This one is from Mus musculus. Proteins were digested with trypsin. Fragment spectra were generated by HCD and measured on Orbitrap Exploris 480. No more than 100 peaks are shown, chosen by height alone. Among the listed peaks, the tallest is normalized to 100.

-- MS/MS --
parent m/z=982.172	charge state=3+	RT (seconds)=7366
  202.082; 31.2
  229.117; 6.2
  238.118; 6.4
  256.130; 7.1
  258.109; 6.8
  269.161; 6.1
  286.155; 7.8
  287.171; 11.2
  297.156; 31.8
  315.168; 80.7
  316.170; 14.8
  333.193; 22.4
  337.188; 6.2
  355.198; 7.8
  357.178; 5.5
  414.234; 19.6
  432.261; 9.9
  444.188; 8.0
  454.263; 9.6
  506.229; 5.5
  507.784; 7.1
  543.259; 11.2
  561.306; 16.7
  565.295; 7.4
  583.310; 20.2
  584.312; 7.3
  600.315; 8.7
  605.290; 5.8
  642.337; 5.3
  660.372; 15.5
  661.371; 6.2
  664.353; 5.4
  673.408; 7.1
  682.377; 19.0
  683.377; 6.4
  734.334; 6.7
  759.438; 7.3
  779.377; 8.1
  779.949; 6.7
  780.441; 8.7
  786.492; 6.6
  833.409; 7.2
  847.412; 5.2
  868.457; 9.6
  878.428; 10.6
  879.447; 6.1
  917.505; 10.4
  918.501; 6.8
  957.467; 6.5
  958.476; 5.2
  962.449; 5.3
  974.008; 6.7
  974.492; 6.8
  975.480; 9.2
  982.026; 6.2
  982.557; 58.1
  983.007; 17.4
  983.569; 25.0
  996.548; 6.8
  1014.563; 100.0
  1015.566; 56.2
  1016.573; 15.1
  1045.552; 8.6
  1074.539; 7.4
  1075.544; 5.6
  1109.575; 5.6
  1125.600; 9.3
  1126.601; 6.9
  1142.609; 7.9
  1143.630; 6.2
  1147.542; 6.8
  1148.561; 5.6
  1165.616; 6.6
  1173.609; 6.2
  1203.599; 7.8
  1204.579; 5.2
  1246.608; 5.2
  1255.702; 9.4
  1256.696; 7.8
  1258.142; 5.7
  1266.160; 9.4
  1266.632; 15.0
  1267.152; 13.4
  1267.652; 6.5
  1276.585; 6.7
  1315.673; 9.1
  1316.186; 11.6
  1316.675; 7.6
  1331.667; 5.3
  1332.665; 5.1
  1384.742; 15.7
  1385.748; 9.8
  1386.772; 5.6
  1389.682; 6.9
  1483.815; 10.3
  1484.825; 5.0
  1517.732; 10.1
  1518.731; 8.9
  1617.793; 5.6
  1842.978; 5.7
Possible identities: {"NSIVWQEVFDDKVELQPGTVVEVWK": "high"}
PTMs: none | Matched intensity: 60% | Cleavages seen: 15 of 24 | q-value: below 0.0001 | Protein match: Beta-hexosaminidase subunit beta (Hexb, P20060) | Location: 380-404 | Measured neutral mass: 2943.494 Da
Annotation: 333.19 (y2), 432.26 (y3), 561.31 (y4), 660.37 (y5), 759.44 (y6), 917.51 (y8), 1014.56 (y9), 507.78 (y9^2), 1142.61 (y10), 1255.70 (y11), 1384.74 (y12), 1483.82 (y13), 1266.16 (y21^2), 1315.67 (y22^2), 202.08 (b2), 315.17 (b3), 414.23 (b4), 600.32 (b5), 996.55 (y9-H2O), 1125.60 (y10-NH3), 297.16 (b3-H2O), 957.47 (b16-NH3^2), 287.17 (a3), 229.12 (internal EV), 238.12 (internal PGT-H2O), 256.13 (internal PGT), 258.11 (internal QE), 286.16 (internal VW), 355.20 (internal PGTV), 357.18 (internal QEV), 444.19 (internal WQE), 454.26 (internal PGTVV), 543.26 (internal VWQE), 583.31 (internal PGTVVE), 316.17 (b3 M+1), 584.31 (internal PGTVVE M+1), 661.37 (y5 M+1), 918.50 (y8 M+1), 1015.57 (y9 M+1), 1016.57 (y9 M+2), 1126.60 (y10-NH3 M+1), 1256.70 (y11 M+1), 1316.19 (y22^2 M+1), 1385.75 (y12 M+1), 1484.83 (y13 M+1)